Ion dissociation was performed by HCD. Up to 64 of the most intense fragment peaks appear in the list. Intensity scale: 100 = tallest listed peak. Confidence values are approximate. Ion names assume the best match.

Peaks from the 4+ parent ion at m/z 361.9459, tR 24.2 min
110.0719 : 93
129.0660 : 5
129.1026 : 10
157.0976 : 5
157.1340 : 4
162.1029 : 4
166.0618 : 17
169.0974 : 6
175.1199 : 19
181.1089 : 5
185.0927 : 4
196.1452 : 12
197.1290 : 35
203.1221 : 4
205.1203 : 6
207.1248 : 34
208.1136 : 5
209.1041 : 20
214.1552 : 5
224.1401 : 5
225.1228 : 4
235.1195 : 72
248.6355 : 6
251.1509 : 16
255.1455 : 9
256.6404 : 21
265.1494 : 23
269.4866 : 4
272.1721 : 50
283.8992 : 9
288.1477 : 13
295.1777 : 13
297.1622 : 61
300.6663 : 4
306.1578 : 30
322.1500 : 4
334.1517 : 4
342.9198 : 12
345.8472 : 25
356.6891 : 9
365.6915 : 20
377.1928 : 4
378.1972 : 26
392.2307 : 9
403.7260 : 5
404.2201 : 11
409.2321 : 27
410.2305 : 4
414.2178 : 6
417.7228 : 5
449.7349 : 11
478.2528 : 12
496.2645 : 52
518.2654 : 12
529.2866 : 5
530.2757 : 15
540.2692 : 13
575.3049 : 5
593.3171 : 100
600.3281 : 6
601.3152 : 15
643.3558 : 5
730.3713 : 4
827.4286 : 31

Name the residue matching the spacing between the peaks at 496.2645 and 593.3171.
The residue mass of proline (P) is 97.0528, which matches the gap of 97.0526.

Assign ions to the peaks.
H immonium 110.0719 | internal PS-CO 157.0976 | internal AP 169.0974 | y1 175.1199 | internal HA-CO 181.1089 | internal PS 185.0927 | y3++ 205.1203 | internal PH-CO 207.1248 | internal HA 209.1041 | a2 214.1552 | b2-H2O 224.1401 | b2-NH3 225.1228 | internal PH 235.1195 | y4++ 248.6355 | y2-NH3 255.1455 | b5-H2O++ 265.1494 | y2 272.1721 | y10++++ 283.8992 | b3-H2O 295.1777 | y5++ 297.1622 | b6-H2O++ 300.6663 | internal APH 306.1578 | internal HPS 322.1500 | y9+++ 345.8472 | y6-H2O++ 356.6891 | y6++ 365.6915 | internal APHA 377.1928 | y10+++ 378.1972 | b4-H2O 392.2307 | y3 409.2321 | y7++ 414.2178 | b8-H2O++ 417.7228 | y8++ 449.7349 | y4-H2O 478.2528 | y4 496.2645 | y9++ 518.2654 | b5-H2O 529.2866 | b5-NH3 530.2757 | internal PHAPH 540.2692 | y5-H2O 575.3049 | y5 593.3171 | b6-H2O 600.3281 | b6-NH3 601.3152 | y6 730.3713 | y7 827.4286

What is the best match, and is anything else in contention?
QLAPHAPHPSHPR (confidence 99%)